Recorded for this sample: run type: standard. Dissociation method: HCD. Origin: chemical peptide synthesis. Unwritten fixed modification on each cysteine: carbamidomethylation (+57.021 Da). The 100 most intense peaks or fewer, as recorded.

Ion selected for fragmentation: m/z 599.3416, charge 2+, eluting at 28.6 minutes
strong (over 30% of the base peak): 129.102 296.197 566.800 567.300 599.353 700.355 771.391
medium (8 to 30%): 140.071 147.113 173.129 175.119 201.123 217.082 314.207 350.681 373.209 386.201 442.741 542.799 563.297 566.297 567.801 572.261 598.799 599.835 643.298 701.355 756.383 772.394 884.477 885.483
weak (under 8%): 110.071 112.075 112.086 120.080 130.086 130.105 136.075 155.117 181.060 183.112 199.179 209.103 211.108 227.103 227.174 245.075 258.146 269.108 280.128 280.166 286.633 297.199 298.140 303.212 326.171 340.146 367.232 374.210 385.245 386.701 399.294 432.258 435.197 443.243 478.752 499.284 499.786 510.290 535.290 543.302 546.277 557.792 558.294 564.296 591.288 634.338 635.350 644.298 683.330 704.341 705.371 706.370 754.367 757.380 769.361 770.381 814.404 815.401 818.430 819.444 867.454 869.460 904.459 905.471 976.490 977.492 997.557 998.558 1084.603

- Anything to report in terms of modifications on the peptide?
  No, none.

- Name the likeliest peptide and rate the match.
  LSLLAHMERK, firm

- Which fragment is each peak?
  147.113 [y1], 303.212 [y2], 432.258 [y3], 563.297 [y4], 700.355 [y5], 350.681 [y5²⁺], 771.391 [y6], 386.201 [y6²⁺], 884.477 [y7], 442.741 [y7²⁺], 997.557 [y8], 499.284 [y8²⁺], 1084.603 [y9], 542.799 [y9²⁺], 201.123 [b2], 314.207 [b3], 129.102 [y1-H2O], 130.086 [y1-NH3], 683.330 [y5-NH3], 754.367 [y6-NH3], 867.454 [y7-NH3], 183.112 [b2-H2O], 296.197 [b3-H2O], 173.129 [a2], 199.179 [int. LL-CO], 209.103 [int. AH], 227.174 [int. LL], 269.108 [int. HM], 340.146 [int. AHM], 385.245 [int. SLLA], 110.071 [H immonium], 112.086 [R-NH3 immonium], 130.105 [y1-H2O iso1], 297.199 [b3-H2O iso1], 386.701 [y6²⁺ iso1], 443.243 [y7²⁺ iso1], 499.786 [y8²⁺ iso1], 543.302 [y9²⁺ iso1], 564.296 [y4 iso1], 701.355 [y5 iso1], 772.394 [y6 iso1], 885.483 [y7 iso1], 998.558 [y8 iso1]

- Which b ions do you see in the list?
  b2 and b3.

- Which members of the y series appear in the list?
  y1, y2, y3, y4, y5, y6, y7, y8 and y9.